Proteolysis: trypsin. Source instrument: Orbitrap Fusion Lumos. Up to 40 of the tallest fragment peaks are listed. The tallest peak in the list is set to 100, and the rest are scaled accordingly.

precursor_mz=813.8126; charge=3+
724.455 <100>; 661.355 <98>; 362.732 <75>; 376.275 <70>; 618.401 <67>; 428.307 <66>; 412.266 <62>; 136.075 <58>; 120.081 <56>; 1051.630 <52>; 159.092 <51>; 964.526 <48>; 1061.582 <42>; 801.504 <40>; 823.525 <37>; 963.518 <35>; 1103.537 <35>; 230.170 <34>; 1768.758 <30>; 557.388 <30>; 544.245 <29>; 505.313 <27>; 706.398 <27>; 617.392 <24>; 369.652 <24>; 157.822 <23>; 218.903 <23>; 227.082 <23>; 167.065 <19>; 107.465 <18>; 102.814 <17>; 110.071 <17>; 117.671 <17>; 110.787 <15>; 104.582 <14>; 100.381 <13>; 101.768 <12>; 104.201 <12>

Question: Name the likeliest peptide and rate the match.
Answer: (tmt)-VVPQAVLDLLTWQELEK(tmt)
How sure: 99%

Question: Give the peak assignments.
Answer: 159.092: imm. W, 230.170: tag ion, 376.275: y1, 428.307: b2, 505.313: y2, 618.401: y3, 724.455: b5, 823.525: b6, 1051.630: b8, 1061.582: y6

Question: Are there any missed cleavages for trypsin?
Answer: Zero missed sites.

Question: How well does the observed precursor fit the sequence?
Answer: The theoretical m/z is 813.8136, which gives an error of -1.3 ppm.

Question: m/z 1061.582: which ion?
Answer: m/z 1061.582 is labelled y6, which refers to the last 6 residues (WQELEK), charge 1+.

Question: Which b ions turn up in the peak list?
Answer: b2, b5, b6 and b8.